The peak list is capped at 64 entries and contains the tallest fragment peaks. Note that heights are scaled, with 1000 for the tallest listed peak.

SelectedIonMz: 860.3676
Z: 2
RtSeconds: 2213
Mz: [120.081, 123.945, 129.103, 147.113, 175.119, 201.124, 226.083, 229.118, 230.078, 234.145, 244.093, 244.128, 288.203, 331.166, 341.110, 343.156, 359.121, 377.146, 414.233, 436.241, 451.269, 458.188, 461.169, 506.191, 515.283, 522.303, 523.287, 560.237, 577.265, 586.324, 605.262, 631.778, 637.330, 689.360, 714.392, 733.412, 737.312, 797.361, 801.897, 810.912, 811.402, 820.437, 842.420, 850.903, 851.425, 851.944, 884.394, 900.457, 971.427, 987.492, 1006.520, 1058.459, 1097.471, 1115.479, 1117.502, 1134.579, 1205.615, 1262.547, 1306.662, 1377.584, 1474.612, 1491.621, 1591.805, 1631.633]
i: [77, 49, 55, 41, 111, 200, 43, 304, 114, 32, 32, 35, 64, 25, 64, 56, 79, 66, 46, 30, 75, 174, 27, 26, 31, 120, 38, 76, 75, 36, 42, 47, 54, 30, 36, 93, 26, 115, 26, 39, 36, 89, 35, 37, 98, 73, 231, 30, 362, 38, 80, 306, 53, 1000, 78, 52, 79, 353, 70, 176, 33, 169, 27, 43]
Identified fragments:
| m/z | ion |
|---|---|
| 175.119 | y1 +R |
| 288.203 | y2 +L |
| 451.269 | y3 +Y |
| 522.303 | y4 +A |
| 637.330 | y5 +D |
| 797.361 | y6 +C[+57.0215] |
| 884.394 | y7 +S |
| 971.427 | y8 +S |
| 1058.459 | y9 +S |
| 1115.479 | y10 +G |
| 1262.547 | y11 +F |
| 631.778 | y11^2+ |
| 1377.584 | y12 +D |
| 1491.621 | y13 +N |
| 229.118 | b2 +VE |
| 458.188 | b4 +ND |
| 605.262 | b5 +F |
| 1097.471 | y10-H2O |
| 737.312 | y13-H2O^2+ |
| 201.124 | a2 |
| 577.265 | a5 |
| 226.083 | int EN-H2O |
| 230.078 | int ND |
| 244.093 | int EN |
| 341.110 | int END-H2O |
| 359.121 | int END |
| 377.146 | int NDF |
| 506.191 | int ENDF |
| 120.081 | imm F |
Assignment: VENDFGSSSC[+57.0215]DAYLR
Estimated confidence: confident, 99%
Mods: carbamidomethylation on C10 | Molecular formula: C71H106N20O28S | Error: +0.0 ppm | Share of listed intensity explained: 73% | Cleavages seen: 13 of 14 | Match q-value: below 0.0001 | Organism: Mus musculus | Order not fixed by the main ion series: V1-E2
Looks chimeric with: KDVATAQWSPLSTTSK [z=2] - y1 147.113, y2 234.145, b2 244.128, b4 414.233, y4 436.241, b5 515.283, b6 586.324, y7 733.412, y8 820.437, b8 900.457, b9 987.492, y9 1006.520, y10 1134.579, y11 1205.615, y12 1306.662, y15 1591.805

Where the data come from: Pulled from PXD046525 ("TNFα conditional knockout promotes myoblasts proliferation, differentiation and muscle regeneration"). The biological material was derived from Mus musculus. Sample conditions: material: primary myoblasts; genotype: floxed control (Tnf flox); time: 2 days differentiation; extract: nuclear protein fraction. The peptides result from digestion with trypsin. Mass spectrometer: Orbitrap Exploris 480. Fragmentation method: HCD.